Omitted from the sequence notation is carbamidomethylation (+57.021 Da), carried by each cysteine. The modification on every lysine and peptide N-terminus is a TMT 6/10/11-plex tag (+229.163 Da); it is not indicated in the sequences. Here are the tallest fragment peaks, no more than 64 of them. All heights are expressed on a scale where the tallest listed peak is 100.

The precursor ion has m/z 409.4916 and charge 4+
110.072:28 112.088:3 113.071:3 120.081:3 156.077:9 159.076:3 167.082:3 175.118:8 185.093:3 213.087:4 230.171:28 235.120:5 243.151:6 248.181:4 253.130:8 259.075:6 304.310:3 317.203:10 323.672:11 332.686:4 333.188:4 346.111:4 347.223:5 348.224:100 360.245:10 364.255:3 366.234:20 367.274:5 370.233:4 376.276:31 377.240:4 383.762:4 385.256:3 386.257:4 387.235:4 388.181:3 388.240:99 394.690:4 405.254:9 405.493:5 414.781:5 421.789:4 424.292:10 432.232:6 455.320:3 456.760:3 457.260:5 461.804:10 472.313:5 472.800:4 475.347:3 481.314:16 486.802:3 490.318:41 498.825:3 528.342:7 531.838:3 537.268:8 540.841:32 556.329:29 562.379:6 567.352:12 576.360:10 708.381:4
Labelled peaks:
  376.276 y1 +K
  367.274 y2^2 +K
  424.292 y3^2 +N
  481.314 y4^2 +N
  377.240 b1 +F
  537.268 b2 +C
  394.690 b4^2 +HN
  472.800 y4-17^2
  110.072 Imm-H
  120.081 Imm-F
  230.171 cleaved tag
Likeliest peptide: FCHNNKK 0.99
Mods: only the fixed ones
Chemical formula: C64[13C]12H122N17[15N]3O17S
Monoisotopic mass: 1633.9331 Da
Share of listed intensity explained: 20%
Backbone bonds with an ion: 6 of 6
Observed mass: 1633.937 Da
Order not shown by the fragments: none

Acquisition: Taxon: Rattus norvegicus. Recorded for this sample: material: adenohypophysis; multiplexed conditions: negative control and GnRH (gonadorelin) treated. The proteins had been digested by trypsin. Run on Q Exactive HF, fragmented with HCD.